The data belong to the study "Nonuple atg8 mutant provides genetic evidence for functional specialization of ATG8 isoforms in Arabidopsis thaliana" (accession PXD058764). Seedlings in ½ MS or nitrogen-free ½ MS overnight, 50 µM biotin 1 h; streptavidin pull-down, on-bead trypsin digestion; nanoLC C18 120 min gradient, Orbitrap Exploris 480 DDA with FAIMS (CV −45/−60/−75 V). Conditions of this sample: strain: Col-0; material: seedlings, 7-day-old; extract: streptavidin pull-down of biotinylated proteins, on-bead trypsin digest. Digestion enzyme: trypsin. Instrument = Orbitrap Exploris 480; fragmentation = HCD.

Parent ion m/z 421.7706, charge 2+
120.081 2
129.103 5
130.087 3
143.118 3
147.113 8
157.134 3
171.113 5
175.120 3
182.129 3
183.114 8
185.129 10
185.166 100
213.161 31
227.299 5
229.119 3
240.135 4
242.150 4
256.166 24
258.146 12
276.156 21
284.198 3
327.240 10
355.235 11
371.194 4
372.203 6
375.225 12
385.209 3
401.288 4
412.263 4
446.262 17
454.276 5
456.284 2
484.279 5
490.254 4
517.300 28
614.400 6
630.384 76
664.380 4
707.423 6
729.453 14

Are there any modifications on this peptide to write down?
No, none to report.

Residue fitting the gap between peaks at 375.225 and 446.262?
For a gap of 71.037, the match is alanine (A), with residue mass 71.037.

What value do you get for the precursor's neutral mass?
841.527 Da, the result of (m/z minus 1.00728) times 2.

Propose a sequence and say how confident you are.
LVLAAVEK (very strong, 99%)

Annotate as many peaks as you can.
129.103 -> y_1-H2O; 130.087 -> y_1-NH3; 143.118 -> AV-CO internal; 147.113 -> y_1; 157.134 -> LA-CO internal; 171.113 -> AV internal; 185.129 -> LA internal; 185.166 -> a_2; 213.161 -> b_2; 229.119 -> VE internal; 242.150 -> AAV internal; 256.166 -> LAA internal; 258.146 -> y_2-H2O; 276.156 -> y_2; 284.198 -> VLA internal; 355.235 -> VLAA internal; 371.194 -> AAVE internal; 375.225 -> y_3; 446.262 -> y_4; 517.300 -> y_5; 630.384 -> y_6; 729.453 -> y_7